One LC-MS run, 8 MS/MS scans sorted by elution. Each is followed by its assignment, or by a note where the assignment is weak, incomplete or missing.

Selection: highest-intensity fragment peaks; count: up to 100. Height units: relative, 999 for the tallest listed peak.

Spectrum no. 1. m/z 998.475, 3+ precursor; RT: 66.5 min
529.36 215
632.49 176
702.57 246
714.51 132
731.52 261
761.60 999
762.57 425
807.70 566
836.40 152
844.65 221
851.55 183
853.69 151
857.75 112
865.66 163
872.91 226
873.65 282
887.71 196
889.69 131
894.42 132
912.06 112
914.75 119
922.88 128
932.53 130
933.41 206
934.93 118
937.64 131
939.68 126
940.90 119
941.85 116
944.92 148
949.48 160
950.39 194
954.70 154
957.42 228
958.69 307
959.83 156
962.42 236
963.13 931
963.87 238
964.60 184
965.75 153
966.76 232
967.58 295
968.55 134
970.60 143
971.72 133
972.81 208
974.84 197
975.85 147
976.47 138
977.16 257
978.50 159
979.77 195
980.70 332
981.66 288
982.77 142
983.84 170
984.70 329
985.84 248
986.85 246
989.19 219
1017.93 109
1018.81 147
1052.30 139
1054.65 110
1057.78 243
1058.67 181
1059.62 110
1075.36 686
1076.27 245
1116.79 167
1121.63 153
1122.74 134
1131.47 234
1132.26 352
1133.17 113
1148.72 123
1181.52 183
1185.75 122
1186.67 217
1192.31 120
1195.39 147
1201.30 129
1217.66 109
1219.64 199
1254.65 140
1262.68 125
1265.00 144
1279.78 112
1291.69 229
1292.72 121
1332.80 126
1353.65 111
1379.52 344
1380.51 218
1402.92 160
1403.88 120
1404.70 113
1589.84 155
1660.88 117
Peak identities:
| m/z | ion |
|---|---|
| 761.60 | y7 |
| 889.69 | y8 +Q |
| 1057.78 | y10 +PA |
| 1217.66 | y11 +C(+57.02) |
| 1332.80 | y12 +D |
| 702.57 | y13(2+) +A |
| 807.70 | y15(2+) +PI |
| 887.71 | y16(2+) +C(+57.02) |
| 1075.36 | y19(2+) +NC(+57.02)T |
| 1254.65 | y22(2+) +FVL |
| 632.49 | b5 |
| 731.52 | b6 +V |
| 844.65 | b7 +L |
| 958.69 | b8 +N |
| 1219.64 | b10 +C(+57.02)T |
| 1589.84 | b13 +C(+57.02)PI |
| 1660.88 | b14 +A |
| 1116.79 | b19(2+) |
| 1279.78 | b23(2+) |
| 714.51 | b6-NH3 |
| 762.57 | y7 iso1 |
| 959.83 | b8 iso1 |
| 1058.67 | y10 iso1 |
Proposed peptides: {"IEQNFVLNC(+57.02)TC(+57.02)PIADC(+57.02)PAQPTGAFIR isolated at M+1": "90%"}
Organism: Mus musculus

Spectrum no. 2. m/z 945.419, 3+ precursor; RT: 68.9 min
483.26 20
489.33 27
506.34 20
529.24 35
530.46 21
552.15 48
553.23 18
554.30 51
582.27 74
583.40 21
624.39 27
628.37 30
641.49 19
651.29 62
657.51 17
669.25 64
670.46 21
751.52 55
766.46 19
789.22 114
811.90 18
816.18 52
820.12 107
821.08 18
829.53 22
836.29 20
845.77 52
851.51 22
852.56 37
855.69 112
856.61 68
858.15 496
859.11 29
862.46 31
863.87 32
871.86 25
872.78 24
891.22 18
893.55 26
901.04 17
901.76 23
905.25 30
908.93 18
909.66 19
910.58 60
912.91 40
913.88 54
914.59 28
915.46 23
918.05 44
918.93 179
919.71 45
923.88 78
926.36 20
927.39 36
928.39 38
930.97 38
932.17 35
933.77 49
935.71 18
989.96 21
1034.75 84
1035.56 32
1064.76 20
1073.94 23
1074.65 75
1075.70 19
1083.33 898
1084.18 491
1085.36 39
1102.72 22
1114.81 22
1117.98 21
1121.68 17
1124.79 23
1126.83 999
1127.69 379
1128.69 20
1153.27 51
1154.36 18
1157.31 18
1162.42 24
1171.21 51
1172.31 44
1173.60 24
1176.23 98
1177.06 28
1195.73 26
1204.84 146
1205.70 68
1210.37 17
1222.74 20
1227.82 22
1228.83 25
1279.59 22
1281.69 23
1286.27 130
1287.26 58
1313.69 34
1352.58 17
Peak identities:
| m/z | ion |
|---|---|
| 529.24 | y4 |
| 628.37 | y5 +V |
| 820.12 | y14(2+) |
| 855.69 | y15(2+) +A |
| 1034.75 | y18(2+) +WGD |
| 1083.33 | y19(2+) +P |
| 1126.83 | y20(2+) +S |
| 1176.23 | y21(2+) +V |
| 1204.84 | y22(2+) +G |
| 1286.27 | y23(2+) +Y |
| 858.15 | y23(3+) |
| 582.27 | b5 |
| 669.25 | b6 +S |
| 651.29 | b6-H2O |
| 583.40 | b5 iso1 |
Proposed peptides: {"MMYGVSPWGDAPIDFEN(+0.98)SAHVPC(+57.02)PR": "70%", "MMYGVSPWGDAPIDFENSAHVPC(+57.02)PR isolated at M+1": "15%"}
Organism: Mus musculus

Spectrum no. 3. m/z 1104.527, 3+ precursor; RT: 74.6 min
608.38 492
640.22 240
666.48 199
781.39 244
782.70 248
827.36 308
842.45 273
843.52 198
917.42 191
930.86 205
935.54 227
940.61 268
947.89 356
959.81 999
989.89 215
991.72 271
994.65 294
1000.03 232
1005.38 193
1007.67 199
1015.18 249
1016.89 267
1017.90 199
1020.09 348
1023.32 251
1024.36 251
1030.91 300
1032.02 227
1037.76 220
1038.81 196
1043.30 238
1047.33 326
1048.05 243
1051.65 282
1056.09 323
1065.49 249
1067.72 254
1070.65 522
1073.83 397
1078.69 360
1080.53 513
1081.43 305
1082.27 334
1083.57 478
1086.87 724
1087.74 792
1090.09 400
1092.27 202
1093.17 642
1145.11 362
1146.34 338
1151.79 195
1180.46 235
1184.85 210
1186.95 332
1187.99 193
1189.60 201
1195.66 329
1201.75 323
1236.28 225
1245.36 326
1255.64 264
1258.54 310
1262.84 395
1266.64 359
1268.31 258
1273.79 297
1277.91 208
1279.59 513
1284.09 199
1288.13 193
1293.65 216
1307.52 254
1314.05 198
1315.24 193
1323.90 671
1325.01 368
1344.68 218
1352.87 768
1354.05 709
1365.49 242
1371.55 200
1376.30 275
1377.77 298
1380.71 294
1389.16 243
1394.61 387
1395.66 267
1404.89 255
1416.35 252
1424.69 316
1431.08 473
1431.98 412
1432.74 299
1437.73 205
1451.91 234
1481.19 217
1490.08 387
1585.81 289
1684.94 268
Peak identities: none
Proposed peptides: no confident match

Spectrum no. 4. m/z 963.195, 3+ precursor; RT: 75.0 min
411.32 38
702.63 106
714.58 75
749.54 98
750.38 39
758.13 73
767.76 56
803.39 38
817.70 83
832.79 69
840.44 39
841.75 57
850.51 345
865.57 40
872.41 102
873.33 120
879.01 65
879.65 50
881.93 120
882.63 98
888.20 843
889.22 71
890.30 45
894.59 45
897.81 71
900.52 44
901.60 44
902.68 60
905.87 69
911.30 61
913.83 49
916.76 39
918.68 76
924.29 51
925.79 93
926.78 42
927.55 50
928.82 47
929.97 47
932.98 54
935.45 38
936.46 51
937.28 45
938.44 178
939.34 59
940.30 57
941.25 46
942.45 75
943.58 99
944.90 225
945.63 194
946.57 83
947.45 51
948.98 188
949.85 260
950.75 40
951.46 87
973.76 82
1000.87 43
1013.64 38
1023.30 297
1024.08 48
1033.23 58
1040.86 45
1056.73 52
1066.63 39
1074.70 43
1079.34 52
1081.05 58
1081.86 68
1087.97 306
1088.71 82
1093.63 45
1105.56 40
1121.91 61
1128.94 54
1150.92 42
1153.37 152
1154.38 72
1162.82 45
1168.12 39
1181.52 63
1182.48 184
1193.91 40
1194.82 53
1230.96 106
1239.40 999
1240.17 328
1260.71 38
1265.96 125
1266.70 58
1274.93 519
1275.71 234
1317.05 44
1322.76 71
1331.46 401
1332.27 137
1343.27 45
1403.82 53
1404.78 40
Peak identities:
| m/z | ion |
|---|---|
| 872.41 | y9 |
| 943.58 | y10 +A |
| 1056.73 | y11 +L |
| 1403.82 | y14 +PHL |
| 702.63 | y14(2+) |
| 817.70 | y16(2+) +TE |
| 938.44 | y18(2+) +LQ |
| 973.76 | y19(2+) +A |
| 1023.30 | y20(2+) +V |
| 1153.37 | y22(2+) +ME |
| 1239.40 | y24(2+) +N(+0.98)G |
| 1274.93 | y25(2+) +A |
| 850.51 | y25(3+) |
| 1331.46 | y26(2+) +L |
| 888.20 | y26(3+) |
| 925.79 | y27(3+) +L |
| 411.32 | b4 |
| 942.45 | b9 |
| 1013.64 | b10 +A |
| 881.93 | y17(2+) or y26-H2O(3+) |
| 1087.97 | y21(2+) or b21(2+) |
| 1404.78 | y14 iso1 |
Proposed peptides: {"LLLAN(+0.98)GMEVALQTEPHLLAGTVNPTVGK": "55%", "LLLANGMEVALQ(+0.98)TEPHLLAGTVNPTVGK": "15%", "LLLANGMEVALQTEPHLLAGTVN(+0.98)PTVGK": "5%", "none of these": "25%"}

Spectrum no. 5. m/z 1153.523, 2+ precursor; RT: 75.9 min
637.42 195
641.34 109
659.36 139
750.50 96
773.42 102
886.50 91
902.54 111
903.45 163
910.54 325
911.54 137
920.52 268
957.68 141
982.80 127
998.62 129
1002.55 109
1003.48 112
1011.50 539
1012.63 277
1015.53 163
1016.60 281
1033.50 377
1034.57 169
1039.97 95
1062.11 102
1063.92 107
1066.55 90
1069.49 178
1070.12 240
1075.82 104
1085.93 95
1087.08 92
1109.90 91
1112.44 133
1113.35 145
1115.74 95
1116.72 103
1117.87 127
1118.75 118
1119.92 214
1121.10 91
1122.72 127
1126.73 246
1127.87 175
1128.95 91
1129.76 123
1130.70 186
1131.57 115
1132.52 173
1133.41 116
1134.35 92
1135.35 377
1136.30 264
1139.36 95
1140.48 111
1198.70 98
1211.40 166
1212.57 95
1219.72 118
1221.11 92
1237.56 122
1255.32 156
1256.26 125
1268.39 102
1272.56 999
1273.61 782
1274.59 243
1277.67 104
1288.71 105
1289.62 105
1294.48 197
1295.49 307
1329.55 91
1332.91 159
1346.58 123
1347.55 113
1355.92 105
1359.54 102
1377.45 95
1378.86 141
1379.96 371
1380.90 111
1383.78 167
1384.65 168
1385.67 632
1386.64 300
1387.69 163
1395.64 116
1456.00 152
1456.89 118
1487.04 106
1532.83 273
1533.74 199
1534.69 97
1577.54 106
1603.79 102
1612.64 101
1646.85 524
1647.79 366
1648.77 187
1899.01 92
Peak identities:
| m/z | ion |
|---|---|
| 750.50 | y6 |
| 910.54 | y7 +C(+57.02) |
| 1011.50 | y8 +T |
| 1273.61 | y10 +N(+0.98)F |
| 1386.64 | y11 +I |
| 1533.74 | y12 +F |
| 1647.79 | y13 +N |
| 1002.55 | y16(2+) +QDI |
| 1066.55 | y17(2+) +Q |
| 659.36 | b6 |
| 773.42 | b7 +N |
| 920.52 | b8 +F |
| 1033.50 | b9 +I |
| 1295.49 | b11 +N(+0.98)F |
| 641.34 | b6-H2O |
| 902.54 | b8-H2O |
| 903.45 | b8-NH3 |
| 1015.53 | b9-H2O |
| 1277.67 | b11-H2O |
| 637.42 | y5 or y10(2+) |
| 911.54 | y7 iso1 |
| 1012.63 | y8 iso1 |
| 1034.57 | b9 iso1 |
| 1274.59 | y10 iso1 |
| 1387.69 | y11 iso1 |
| 1534.69 | y12 iso1 |
| 1648.77 | y13 iso1 |
Proposed peptides: {"SSQQDINFIN(+0.98)FTC(+57.02)LTEMEK": "55%", "SSQQDINFINFTC(+57.02)LTEMEK isolated at M+1": "35%"}
Organism: Mus musculus

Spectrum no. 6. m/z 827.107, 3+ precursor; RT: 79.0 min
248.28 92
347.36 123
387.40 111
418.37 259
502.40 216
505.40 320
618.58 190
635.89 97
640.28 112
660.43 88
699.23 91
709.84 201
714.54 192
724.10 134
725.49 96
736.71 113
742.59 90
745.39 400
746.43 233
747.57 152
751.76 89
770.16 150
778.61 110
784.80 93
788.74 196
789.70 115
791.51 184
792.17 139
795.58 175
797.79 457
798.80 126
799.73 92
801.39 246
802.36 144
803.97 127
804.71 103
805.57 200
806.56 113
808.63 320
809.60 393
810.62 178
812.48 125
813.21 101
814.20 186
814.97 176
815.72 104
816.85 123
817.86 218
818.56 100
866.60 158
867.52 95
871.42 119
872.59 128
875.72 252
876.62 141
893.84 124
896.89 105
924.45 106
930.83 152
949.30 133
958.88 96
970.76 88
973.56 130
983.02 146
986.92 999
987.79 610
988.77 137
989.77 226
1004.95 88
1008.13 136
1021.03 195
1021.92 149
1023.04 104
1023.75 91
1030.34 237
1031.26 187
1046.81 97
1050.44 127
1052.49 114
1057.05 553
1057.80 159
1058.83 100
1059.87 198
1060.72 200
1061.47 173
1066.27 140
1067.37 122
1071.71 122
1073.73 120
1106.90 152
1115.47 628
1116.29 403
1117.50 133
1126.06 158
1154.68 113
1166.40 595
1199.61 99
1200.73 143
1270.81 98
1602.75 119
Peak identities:
| m/z | ion |
|---|---|
| 248.28 | y2 +TK |
| 347.36 | y3 +V |
| 418.37 | y4 +A |
| 505.40 | y5 +S |
| 618.58 | y6 +I |
| 875.72 | y8 +EQ |
| 1059.87 | y10 +AL |
| 803.97 | y15(2+) |
| 1126.06 | y21(2+) |
| 742.59 | b7 |
| 871.42 | b8 +E |
| 1071.71 | b10 +SL |
| 1200.73 | b11 +Q(+0.98) |
| 709.84 | b13(2+) +AM(+15.99) |
| 745.39 | b14(2+) +A |
| 1602.75 | b15 +L |
| 866.60 | b16(2+) +E |
| 930.83 | b17(2+) +Q |
| 986.92 | b18(2+) +I |
| 1066.27 | b20(2+) +SA |
| 1115.47 | b21(2+) +V |
| 1166.40 | b22(2+) +T |
| 1057.05 | b20-H2O(2+) |
| 876.62 | y8 iso1 |
Proposed peptides: {"LLLESGEESLQ(+0.98)AM(+15.99)ALEQISAVTK isolated at M+2": "80%", "LLLESGEESLQAM(+15.99)ALEQ(+0.98)ISAVTK isolated at M+2": "10%"}
Organism: Mus musculus

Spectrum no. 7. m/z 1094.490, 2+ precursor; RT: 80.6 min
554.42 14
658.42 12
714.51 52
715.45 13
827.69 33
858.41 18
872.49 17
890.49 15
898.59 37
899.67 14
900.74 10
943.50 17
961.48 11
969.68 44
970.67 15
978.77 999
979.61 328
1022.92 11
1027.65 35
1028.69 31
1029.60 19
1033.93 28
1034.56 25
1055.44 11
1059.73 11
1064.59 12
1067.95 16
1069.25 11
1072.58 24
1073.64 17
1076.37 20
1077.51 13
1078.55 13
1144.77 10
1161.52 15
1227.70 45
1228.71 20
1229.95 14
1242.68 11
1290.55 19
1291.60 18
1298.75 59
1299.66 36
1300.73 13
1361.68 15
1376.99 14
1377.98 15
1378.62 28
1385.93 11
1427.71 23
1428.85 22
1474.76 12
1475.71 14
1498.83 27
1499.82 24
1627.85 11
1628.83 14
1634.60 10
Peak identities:
| m/z | ion |
|---|---|
| 714.51 | y5 |
| 827.69 | y6 +L |
| 898.59 | y7 +A |
| 1027.65 | y8 +E |
| 1227.70 | y10 +EA |
| 1298.75 | y11 +A |
| 1427.71 | y12 +E |
| 1498.83 | y13 +A |
| 978.77 | y17(2+) |
| 969.68 | y17-H2O(2+) |
| 1072.58 | b10-H2O |
| 715.45 | y5 iso1 |
| 899.67 | y7 iso1 |
| 1073.64 | b10-H2O iso1 |
| 1228.71 | y10 iso1 |
| 1299.66 | y11 iso1 |
| 1428.85 | y12 iso1 |
| 1499.82 | y13 iso1 |
Proposed peptides: {"MTPGC(+71.04)EAEAEAEALC(+57.02)FFIK": "70%", "none of these": "30%"}

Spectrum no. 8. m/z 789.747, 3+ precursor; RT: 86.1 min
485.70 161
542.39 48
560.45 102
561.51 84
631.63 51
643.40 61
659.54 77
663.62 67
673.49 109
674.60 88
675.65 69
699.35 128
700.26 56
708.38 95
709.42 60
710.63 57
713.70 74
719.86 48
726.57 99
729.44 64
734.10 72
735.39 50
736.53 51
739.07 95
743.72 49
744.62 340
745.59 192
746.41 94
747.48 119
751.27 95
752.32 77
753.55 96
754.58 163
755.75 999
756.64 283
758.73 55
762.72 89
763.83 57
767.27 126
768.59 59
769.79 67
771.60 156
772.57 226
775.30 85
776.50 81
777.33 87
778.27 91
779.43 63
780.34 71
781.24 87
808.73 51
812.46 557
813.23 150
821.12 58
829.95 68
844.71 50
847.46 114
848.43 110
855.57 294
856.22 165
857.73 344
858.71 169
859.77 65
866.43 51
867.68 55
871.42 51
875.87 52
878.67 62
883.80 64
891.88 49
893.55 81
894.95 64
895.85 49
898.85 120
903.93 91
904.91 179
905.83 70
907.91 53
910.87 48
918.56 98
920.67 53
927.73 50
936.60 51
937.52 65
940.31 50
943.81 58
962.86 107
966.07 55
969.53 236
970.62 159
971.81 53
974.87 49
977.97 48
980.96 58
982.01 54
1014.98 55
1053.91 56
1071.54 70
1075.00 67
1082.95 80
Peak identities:
| m/z | ion |
|---|---|
| 969.53 | y7 |
| 755.75 | y12(2+) |
| 560.45 | b5 |
| 673.49 | b6 +L |
| 857.73 | b8 +AL |
| 855.57 | y6-NH3 |
| 726.57 | b7-H2O or y5-H2O |
| 744.62 | y5 or b7 |
| 858.71 | b8 iso1 |
| 970.62 | y7 iso1 |
Proposed peptides: {"FLDLALALPSENLPQFQMYR isolated at M+1": "25%", "FLDLALALPSENLPQFQ(+0.98)MYR": "20%", "none of these": "55%"}

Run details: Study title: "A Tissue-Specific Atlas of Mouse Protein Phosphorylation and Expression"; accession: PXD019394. The material is from Mus musculus. Experimental condition: run type: fraction series; material: brain; extract: whole proteome, in-gel tryptic digest; fraction: 2. Protease for the digest: trypsin. Spectra were recorded on LTQ Orbitrap using CID fragmentation. The fragment scans are low resolution (about ±0.5 m/z).